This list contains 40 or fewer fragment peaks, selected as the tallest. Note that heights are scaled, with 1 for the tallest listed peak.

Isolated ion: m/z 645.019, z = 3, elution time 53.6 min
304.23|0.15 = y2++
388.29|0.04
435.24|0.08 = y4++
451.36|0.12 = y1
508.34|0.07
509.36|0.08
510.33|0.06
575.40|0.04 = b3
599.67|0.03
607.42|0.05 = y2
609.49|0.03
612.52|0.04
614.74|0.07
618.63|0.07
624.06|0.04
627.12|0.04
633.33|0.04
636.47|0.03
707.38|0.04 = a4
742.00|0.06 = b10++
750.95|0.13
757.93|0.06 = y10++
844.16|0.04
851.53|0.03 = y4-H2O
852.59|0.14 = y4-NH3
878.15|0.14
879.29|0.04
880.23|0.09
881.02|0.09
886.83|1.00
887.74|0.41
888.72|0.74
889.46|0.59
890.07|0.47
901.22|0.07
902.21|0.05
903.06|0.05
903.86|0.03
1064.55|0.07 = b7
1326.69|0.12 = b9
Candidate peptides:
1. [+304.2071]-NGVC[+57.0215]SLEFDRK[+304.2071] (0.90)
Mods: a TMTpro tag on the N-terminus, carbamidomethylation on C4 and a TMTpro tag on K11 | Molecular formula: C71[13C]14H139N19[15N]4O25S | Bonds covered: 5 of 10 | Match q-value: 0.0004 | From protein: Dynein axonemal assembly factor 10 (DNAAF10, Q96MX6) | Protein positions: 210-220 | Organism: Homo sapiens

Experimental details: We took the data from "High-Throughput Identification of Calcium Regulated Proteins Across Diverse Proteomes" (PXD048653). The material is from Homo sapiens. Experimental condition: strain: HEK293T; material: cell lysate, soluble fraction after heating; treatment: thermal gradient 42-62 °C (PISA); fraction: 3. Proteins were proteolysed with trypsin. The fragmentation method was CID, and the measurements were made on Orbitrap Eclipse. Fragment tolerance: 0.5 m/z.